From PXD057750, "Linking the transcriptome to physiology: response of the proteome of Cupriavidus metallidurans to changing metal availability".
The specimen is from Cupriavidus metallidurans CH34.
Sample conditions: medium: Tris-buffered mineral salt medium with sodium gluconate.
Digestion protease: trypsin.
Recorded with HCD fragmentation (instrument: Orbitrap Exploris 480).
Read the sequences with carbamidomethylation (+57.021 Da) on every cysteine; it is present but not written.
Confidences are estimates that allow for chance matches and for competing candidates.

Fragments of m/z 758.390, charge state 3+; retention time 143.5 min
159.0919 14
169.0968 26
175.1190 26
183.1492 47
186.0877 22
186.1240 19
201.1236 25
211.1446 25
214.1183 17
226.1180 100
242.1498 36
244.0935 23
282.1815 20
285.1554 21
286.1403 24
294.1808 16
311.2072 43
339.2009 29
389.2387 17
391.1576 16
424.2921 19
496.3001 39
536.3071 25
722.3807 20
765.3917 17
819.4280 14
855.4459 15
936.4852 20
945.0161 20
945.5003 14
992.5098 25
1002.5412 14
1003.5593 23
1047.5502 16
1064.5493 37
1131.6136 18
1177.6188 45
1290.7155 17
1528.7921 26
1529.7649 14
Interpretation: LQFDQLPYYLHLMDHLAR (confidence 90%)
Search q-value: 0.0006
Species: Cupriavidus metallidurans
Order not fixed by the main ion series: L1-Q2, F3-L10, L12-D14, H15-A17
Explained peaks: 175.1190 (y1) | 496.3001 (y4) | 855.4459 (y7) | 992.5098 (y8) | 242.1498 (b2)